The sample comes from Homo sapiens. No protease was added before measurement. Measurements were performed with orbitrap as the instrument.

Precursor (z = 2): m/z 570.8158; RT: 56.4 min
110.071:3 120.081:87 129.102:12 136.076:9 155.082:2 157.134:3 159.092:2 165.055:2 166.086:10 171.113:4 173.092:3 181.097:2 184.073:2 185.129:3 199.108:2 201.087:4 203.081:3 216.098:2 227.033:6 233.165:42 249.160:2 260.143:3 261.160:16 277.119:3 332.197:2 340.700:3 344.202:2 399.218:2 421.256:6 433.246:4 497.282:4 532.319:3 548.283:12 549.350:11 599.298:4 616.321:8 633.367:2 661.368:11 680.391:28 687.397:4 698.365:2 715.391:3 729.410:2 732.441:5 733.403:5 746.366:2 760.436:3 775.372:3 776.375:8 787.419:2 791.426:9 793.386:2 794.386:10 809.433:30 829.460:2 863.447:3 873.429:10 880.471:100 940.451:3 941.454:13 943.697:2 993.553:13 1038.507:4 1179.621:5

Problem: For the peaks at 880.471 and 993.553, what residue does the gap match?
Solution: The gap amounts to 113.082; the matching residue is leucine or isoleucine (L/I) at residue mass 113.084.

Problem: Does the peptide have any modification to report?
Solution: No.

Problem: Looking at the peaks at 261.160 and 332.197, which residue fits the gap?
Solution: The distance between the peaks is 71.037, which fits the residue mass of alanine (A), 71.037.

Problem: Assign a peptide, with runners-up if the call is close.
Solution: FLAEMKRVF
Estimated probability: 0.99

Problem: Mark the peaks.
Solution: 166.086 y1 +F, 421.256 y3 +RV, 549.350 y4 +K, 680.391 y5 +M, 340.700 y5^2+, 809.433 y6 +E, 880.471 y7 +A, 993.553 y8 +L, 497.282 y8^2+, 261.160 b2 +FL, 332.197 b3 +A, 532.319 y4-NH3, 791.426 y6-H2O, 863.447 y7-NH3, 233.165 a2, 157.134 internal LA-CO, 173.092 internal AE-CO, 185.129 internal LA, 201.087 internal AE, 260.143 internal MK, 120.081 Imm-F

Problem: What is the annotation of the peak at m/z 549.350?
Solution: The signal at m/z 549.350 corresponds to y4, namely the last 4 residues (KRVF), charge 1+.

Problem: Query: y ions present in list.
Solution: y1, y3, y4, y5, y6, y7 and y8.